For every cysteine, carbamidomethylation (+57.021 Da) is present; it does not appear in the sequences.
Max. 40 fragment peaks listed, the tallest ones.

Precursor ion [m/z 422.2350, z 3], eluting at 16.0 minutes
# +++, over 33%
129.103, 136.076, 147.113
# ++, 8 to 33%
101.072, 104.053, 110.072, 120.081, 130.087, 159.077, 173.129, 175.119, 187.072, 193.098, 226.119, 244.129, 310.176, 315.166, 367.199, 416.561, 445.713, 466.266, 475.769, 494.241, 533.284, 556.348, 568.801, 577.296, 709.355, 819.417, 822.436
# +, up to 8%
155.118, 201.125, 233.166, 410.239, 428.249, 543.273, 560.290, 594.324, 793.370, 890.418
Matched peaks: 147.113: y1 | 310.176: y2 | 367.199: y3 | 466.266: y4 | 594.324: y5 | 709.355: y6 | 822.436: y7 | 475.769: y8 2+ | 533.284: y9 2+ | 568.801: y10 2+ | 315.166: b3 | 556.348: b5 | 129.103: y1-H2O | 130.087: y1-NH3 | 577.296: y5-NH3 | 560.290: y10-NH3 2+ | 416.561: precursor-NH3 3+ | 159.077: int(AD-CO) | 187.072: int(AD) | 244.129: int(DK) | 428.249: int(ADKL) | 101.072: imm. Q | 136.076: imm. Y
Match: KADKLDQVGYK
Probability: 0.99
Modifications: none
Formula: C56H93N15O18
Calculated mass: 1263.6823 Da
Cleavages seen: 10 of 10
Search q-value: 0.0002
Species: Anaerostipes caccae
Observed mass: 1263.683 Da
Order taken from the database: none

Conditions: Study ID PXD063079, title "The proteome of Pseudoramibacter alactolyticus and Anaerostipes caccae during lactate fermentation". Species listed for the study: Anaerostipes caccae and Pseudoramibacter alactolyticus. Proteomics of the chain-elongating bacteria Pseudoramibacter alactolyticus and Anaerostipes caccae grown on lactate with added acetate. For P. alactolyticus, the effect of leaving out acetate on the soluble proteome was also tested by comparing cultures grown on lactate with and without acetate. Experimental condition: material: cells; time: mid-exponential phase. Proteins were subjected to digestion with trypsin. Instrument: Q Exactive (fragmentation by HCD).